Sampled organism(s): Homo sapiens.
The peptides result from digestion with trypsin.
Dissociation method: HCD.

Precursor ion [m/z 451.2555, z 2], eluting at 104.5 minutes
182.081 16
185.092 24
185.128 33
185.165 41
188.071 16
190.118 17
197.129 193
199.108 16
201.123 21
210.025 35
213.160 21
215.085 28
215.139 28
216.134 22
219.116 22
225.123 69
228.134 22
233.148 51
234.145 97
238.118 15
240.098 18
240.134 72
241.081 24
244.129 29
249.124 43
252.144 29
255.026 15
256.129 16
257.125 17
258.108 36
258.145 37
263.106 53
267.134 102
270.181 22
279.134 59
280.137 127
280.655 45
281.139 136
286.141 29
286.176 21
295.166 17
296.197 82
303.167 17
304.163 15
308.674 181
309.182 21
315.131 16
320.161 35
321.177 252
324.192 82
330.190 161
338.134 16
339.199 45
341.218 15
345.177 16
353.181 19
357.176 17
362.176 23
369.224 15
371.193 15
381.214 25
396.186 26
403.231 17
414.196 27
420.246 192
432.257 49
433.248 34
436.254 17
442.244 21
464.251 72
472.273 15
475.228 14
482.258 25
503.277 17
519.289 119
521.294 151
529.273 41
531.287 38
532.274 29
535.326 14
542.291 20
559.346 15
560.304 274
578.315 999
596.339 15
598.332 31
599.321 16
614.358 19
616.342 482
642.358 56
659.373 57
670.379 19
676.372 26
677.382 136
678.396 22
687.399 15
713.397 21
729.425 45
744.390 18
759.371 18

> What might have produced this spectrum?
[Gln->pyro-Glu]-QLVGTVSSK - confident, 99%

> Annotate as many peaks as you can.
ion	m/z
y2	234.145
y3	321.177
y4	420.246
y5	521.294
y6	578.315
y7	677.382
y7 2+	339.199
b2	225.123
b3	324.192
b4	381.214
b5	482.258
y2-H2O	216.134
y3-H2O	303.167
y5-H2O 2+	252.144
y6-H2O	560.304
y6-H2O 2+	280.655
y7-H2O	659.373
y7-H2O 2+	330.190
b5-H2O	464.251
a2	197.129
a3	296.197
precursor-H2O 2+	442.244
internal-LV-CO	185.165
internal-TV	201.123
internal-LV	213.160
internal-VGT-H2O	240.134
internal-VGT	258.145
internal-LVG	270.181
internal-GTVS	345.177

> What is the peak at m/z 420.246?
m/z 420.246 is labelled y4, which refers to the last 4 residues (VSSK), charge 1+.

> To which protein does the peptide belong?
Nucleolar MIF4G domain-containing protein 1 (NOM1, Q5C9Z4), residues 633 to 641.

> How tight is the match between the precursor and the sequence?
Since the calculated m/z is 451.2531, the error works out to +5.3 ppm.